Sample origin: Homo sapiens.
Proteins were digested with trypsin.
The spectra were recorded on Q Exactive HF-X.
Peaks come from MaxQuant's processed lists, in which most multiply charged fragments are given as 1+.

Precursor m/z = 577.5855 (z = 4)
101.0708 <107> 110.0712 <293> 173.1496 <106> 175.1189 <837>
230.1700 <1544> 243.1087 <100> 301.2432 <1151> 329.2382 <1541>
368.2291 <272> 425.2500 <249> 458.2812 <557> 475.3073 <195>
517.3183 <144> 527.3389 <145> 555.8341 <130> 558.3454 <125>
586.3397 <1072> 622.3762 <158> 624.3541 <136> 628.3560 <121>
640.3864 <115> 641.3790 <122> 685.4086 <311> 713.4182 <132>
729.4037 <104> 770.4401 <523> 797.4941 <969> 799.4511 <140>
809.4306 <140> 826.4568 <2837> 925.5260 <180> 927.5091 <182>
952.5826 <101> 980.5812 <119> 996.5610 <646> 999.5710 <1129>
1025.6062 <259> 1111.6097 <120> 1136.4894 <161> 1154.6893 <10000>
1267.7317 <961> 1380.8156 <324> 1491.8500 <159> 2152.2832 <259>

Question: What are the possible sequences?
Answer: (tmt)-IDQVNQLLELDHQK(tmt)R, very high, 99%

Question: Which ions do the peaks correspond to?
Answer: 101.0708: imm(Q), 110.0712: imm(H), 175.1189: y1, 230.1700: tag ion, 458.2812: b2, 558.3454: a3, 586.3397: b3, 685.4086: b4, 797.4941: y4, 799.4511: b5, 925.5260: y13(2+), 927.5091: b6, 1025.6062: y6, 1267.7317: y8, 1380.8156: y9, 1491.8500: y10-NH3

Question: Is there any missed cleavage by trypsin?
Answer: Yes, 1; the enzyme did not cut after K14.

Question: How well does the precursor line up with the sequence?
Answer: Against the calculated m/z of 577.5851, the error is +0.7 ppm.

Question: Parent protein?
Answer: COP9 signalosome complex subunit 2 (COPS2, P61201), residues 402 to 416.